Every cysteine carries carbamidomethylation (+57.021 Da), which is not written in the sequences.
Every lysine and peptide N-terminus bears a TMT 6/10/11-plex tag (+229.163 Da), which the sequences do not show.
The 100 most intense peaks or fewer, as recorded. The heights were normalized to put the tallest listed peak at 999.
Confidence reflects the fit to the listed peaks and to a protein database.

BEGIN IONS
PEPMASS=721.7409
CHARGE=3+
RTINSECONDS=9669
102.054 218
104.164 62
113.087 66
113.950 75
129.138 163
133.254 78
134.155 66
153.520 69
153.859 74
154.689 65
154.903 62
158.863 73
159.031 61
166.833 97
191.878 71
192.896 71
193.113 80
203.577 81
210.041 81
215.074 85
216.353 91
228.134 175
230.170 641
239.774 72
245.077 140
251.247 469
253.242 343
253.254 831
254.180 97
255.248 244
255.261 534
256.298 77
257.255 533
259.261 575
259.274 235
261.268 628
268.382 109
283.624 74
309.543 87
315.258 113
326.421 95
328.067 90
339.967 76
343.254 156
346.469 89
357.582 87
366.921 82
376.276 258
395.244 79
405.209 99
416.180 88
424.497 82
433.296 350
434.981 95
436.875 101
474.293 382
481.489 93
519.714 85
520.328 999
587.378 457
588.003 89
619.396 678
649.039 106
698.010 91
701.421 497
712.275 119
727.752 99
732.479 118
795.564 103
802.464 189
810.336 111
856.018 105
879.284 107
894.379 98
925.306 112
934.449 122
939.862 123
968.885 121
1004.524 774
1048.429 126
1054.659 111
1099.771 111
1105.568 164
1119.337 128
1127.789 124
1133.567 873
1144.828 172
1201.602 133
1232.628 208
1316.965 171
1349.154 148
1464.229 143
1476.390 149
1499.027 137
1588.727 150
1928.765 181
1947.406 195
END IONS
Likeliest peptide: IMLNTSDEVQAIVSGK [confident]
PTMs: only the fixed ones; Molecular formula: C88[13C]8H165N21[15N]2O30S; Theoretical neutral mass: 2162.2023 Da; Mass error: -0.6 ppm; Matched intensity: 39%; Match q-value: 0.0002; Protein: 26S proteasome regulatory subunit N6 (MGAL_10B067305, A0A8B6CCJ8); Protein positions: 255-270; Order taken from the database: S6-D7, Q10-A11
Fragment assignments: 102.054 imm E, 129.138 tag reporter, 230.170 intact tag, 315.258 a(1), 343.254 b(1), 376.276 y(1), 433.296 y(2), 474.293 b(2), 520.328 y(3), 587.378 b(3), 619.396 y(4), 701.421 b(4), 732.479 y(5), 802.464 b(5), 1004.524 b(7), 1105.568 a(8), 1133.567 b(8), 1232.628 b(9)

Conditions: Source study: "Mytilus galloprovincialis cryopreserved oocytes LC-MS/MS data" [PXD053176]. The biological source of the sample is Mytilus galloprovincialis. Conditions of this sample: material: oocytes; multiplexed conditions: seawater control, DMSO 1.5 M, ethylene glycol 1.5 M, each cryoprotectant with flash freezing or monitored slow freezing; fraction: 5. The protein sample was treated with trypsin for digestion. Note that the instrument was LTQ Orbitrap Elite.